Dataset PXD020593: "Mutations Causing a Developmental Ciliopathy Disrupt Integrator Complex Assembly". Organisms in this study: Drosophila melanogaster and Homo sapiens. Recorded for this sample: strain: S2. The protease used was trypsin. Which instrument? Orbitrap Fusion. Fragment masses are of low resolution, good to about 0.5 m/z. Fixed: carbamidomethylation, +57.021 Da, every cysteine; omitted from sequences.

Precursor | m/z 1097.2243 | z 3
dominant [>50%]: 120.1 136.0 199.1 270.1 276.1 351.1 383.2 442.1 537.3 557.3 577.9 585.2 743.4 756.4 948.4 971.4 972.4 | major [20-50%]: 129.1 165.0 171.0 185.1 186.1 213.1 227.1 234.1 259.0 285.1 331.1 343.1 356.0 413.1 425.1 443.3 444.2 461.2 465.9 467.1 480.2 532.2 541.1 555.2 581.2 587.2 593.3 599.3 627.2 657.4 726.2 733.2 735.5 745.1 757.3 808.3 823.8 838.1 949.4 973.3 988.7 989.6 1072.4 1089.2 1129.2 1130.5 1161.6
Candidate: FQQGVANLAAVCLSVGYPTIASAPHSIAN(+0.98)GFK - 90%
Modified residues: deamidation on N29 | Monoisotopic mass: 3288.6601 Da | Explained intensity: 21% | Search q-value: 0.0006 | Stretches of unproven order: F1-Q2, Q3-G4, V5-G16, Y17-A23, P24-I27, A28-N29, G30-K32
Matched peaks:
  120.1 Imm-F
  129.1 y1-H2O
  136.0 Imm-Y
  276.1 b2
  351.1 y3
  461.2 b4
  537.3 y5
  838.1 y16²⁺
  971.4 y9
  972.4 y9+i